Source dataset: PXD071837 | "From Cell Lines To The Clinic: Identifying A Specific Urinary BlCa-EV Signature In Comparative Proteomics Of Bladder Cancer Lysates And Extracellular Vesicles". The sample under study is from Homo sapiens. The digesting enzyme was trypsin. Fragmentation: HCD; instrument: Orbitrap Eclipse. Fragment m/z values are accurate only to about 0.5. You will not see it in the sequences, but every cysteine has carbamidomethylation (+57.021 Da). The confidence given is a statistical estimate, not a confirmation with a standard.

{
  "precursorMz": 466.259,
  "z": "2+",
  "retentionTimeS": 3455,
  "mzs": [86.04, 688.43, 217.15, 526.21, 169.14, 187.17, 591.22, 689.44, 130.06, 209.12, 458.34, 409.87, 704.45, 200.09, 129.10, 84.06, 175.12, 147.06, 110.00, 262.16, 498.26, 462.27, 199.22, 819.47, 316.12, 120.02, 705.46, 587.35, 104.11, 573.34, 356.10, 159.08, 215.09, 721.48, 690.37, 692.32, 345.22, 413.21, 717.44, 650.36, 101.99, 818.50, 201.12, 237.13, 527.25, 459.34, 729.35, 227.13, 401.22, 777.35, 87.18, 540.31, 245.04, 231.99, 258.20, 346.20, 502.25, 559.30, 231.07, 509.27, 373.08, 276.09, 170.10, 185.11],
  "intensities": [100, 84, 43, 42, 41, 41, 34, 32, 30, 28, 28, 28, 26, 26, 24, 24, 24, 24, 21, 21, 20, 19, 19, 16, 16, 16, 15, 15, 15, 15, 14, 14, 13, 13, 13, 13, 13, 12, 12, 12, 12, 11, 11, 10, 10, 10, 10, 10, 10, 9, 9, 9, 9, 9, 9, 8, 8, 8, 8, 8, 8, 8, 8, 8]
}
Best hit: EDKITTPK [uncertain, 50%] / LSEAGVLDK [outside chance, 25%]
More than one peptide fits the precursor and some of the fragments.
Measured neutral mass: 930.503 Da
Interpreted peaks (first sequence):
86.04,imm. L/I
101.99,a1
129.10,y1-H2O
130.06,y1-NH3
147.06,y1
217.15,a2
227.13,b2-H2O or y2-NH3
245.04,b2
345.22,y3 or a3
356.10,b3-NH3
373.08,b3
559.30,y5
587.35,b5
688.43,b6
689.44,b6 isotope